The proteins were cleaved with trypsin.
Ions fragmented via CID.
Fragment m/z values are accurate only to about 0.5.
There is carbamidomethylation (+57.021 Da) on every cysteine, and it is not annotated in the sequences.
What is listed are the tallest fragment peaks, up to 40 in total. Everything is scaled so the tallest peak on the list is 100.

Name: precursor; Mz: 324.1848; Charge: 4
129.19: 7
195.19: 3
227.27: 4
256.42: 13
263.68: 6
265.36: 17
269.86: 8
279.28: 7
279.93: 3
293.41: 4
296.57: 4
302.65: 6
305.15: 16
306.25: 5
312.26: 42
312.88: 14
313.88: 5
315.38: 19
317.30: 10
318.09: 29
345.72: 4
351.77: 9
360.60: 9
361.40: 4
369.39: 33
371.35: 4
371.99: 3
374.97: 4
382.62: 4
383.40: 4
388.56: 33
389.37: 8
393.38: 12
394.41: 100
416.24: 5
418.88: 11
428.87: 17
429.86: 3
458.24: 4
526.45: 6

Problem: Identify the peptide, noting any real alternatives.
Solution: LKSEVNPHIEK (near certain, 99%)

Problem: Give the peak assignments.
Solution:
* 312.26 = y(5)(2+)
* 351.77 = y(9)(3+)
* 369.39 = y(6)(2+)
* 394.41 = y(10)(3+)
* 418.88 = y(7)(2+)
* 458.24 = b(4)